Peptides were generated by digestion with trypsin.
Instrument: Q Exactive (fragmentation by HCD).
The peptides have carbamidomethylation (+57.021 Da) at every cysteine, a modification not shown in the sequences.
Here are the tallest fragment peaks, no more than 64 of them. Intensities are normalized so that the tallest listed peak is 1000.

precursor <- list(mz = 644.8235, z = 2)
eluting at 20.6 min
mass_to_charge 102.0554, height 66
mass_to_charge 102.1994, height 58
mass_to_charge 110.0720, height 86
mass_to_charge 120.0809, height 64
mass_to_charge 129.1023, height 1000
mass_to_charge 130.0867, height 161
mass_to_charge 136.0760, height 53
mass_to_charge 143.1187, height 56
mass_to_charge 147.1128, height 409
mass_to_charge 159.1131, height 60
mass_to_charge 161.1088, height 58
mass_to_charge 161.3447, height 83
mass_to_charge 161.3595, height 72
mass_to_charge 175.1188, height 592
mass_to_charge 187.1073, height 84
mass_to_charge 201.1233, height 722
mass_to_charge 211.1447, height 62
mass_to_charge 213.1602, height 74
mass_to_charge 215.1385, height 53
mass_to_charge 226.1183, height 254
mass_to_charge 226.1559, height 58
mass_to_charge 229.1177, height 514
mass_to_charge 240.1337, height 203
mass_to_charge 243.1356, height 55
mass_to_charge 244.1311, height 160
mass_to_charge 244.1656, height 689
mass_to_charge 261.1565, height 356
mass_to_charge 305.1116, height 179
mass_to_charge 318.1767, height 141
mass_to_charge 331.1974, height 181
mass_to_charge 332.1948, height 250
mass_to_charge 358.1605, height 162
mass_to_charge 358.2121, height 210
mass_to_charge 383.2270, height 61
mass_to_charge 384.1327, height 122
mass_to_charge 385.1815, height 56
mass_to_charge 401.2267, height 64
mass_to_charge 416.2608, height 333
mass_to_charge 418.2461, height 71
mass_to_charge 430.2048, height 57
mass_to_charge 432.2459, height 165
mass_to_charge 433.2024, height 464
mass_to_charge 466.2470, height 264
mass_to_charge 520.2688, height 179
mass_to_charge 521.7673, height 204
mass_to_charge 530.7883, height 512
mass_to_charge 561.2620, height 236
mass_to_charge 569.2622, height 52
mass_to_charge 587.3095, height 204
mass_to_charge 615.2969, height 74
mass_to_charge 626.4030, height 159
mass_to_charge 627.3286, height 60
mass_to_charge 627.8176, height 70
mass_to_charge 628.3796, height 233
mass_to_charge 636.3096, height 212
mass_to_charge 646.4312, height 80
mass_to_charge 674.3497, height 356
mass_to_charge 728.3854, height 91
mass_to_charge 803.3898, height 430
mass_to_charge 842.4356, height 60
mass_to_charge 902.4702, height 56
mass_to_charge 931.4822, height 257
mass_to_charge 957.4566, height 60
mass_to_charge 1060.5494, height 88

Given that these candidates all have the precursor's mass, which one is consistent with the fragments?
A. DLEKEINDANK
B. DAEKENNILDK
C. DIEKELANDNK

DLEKEINDANK, labeled A. b and y ions that find a matching peak: 15 for A, 2 for B and 12 for C.

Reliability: 0.99
Identified fragments: imm(E) = 102.0554, y1-18 = 129.1023, y1-17 = 130.0867, y1 = 147.1128, a2 = 201.1233, internal-LE-28 = 215.1385, b2 = 229.1177, internal-LE = 243.1356, y2-17 = 244.1311, y2 = 261.1565, y3 = 332.1948, b3 = 358.1605, y8^2+ = 466.2470, y9-18^2+ = 521.7673, y5 = 561.2620, y10^2+ = 587.3095, b5 = 615.2969, p-17^2+ = 636.3096, y6 = 674.3497, b6 = 728.3854, y7 = 803.3898, b7 = 842.4356, y8 = 931.4822, b8 = 957.4566